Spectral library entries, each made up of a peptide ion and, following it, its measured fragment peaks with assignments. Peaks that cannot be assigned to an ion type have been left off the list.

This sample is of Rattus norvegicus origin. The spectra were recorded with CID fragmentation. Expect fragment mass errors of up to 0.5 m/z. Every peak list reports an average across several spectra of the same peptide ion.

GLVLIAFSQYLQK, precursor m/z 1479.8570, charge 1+
551.30 114 y(4)
567.40 94 b(6)
662.30 82 y(5)-NH3
679.30 95 y(5)
714.30 215 b(7)
766.40 362 y(6)
767.30 84 y(6) iso1
783.40 70 b(8)-H2O
801.30 125 b(8)
911.40 80 b(9)-H2O
913.50 333 y(7)
929.40 125 b(9)
984.40 513 y(8)
1074.40 453 b(10)-H2O
1075.50 129 b(10)-H2O iso1
1092.40 999 b(10)
1097.40 190 y(9)
1187.50 238 b(11)-H2O
1188.50 60 b(11)-H2O iso1
1205.40 459 b(11)
1210.60 202 y(10)
1309.60 105 y(11)
1315.50 108 b(12)-H2O
1316.40 64 b(12)-H2O iso1
1333.50 203 b(12)
1461.60 561 prec-H2O
ID confidence: 0.99

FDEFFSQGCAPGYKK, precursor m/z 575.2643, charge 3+
235.20 39 a(2)
263.10 110 b(2)
392.20 41 b(3)
412.30 22 y(8)^2
520.00 129 y(10)^2
539.20 35 b(4)
592.40 39 y(5)
593.50 307 y(11)^2
667.00 365 y(12)^2
722.60 143 y(13)-H2O^2
731.60 999 y(13)^2
789.10 306 y(14)^2
823.40 33 y(8)
ID confidence: 0.99

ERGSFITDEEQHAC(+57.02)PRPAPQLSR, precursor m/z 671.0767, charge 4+
464.20 223 y(12)^3
501.00 523 b(13)^3
511.50 321 y(9)^2
577.40 146 b(5)
586.80 869 b(15)^3
591.60 533 y(10)^2
592.90 662 y(15)^3
626.80 999 y(11)^2
690.50 184 b(6)
695.30 832 y(12)^2
715.20 104 b(12)^2
751.10 439 b(13)^2
759.50 306 y(13)^2
768.50 169 y(7)
799.60 135 y(21)^3
824.20 318 y(14)^2
888.40 203 y(15)^2 or b(8)-H2O
906.30 483 b(8)
907.40 212 b(8) iso1
945.90 170 y(16)^2
996.60 143 y(17)^2
1035.50 133 b(9)
1164.40 99 b(10)
ID confidence: 0.99

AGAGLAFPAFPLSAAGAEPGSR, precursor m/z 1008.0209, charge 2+
416.20 123 y(4)
441.20 32 b(6)
560.30 48 a(7)
588.30 90 b(7)
673.30 57 y(7)
744.40 53 y(8)
756.40 56 b(9)
788.20 123 y(16)^2
815.30 36 y(9)
885.50 82 b(10)-H2O
902.50 43 y(10)
903.40 183 b(10)
904.50 57 b(10) iso1
972.10 387 y(21)^2
1112.50 479 y(12)
1182.50 41 b(13)-H2O
1259.60 76 y(13)
1260.50 56 y(13) iso1
1330.50 37 y(14)
1427.60 999 y(15)
1428.70 565 y(15) iso1
1470.60 36 b(17)
1574.70 184 y(16)
1575.70 140 y(16) iso1
1599.70 142 b(18)
1600.60 97 b(18) iso1
1645.80 52 y(17)
1646.80 31 y(17) iso1
ID confidence: 0.99

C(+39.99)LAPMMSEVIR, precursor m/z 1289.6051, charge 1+
387.30 141 y(3)
425.10 263 b(4)
426.20 40 b(4) iso1
556.10 615 b(5)
557.20 112 b(5) iso1
687.10 313 b(6)
688.10 87 b(6) iso1
734.40 98 y(6)
735.40 31 y(6) iso1
945.40 149 y(8)-NH3
946.40 53 y(8)-NH3 iso1
962.40 406 y(8)
963.50 180 y(8) iso1
1033.40 368 y(9)
1034.50 152 y(9) iso1
1271.50 999 prec-H2O
ID confidence: 0.99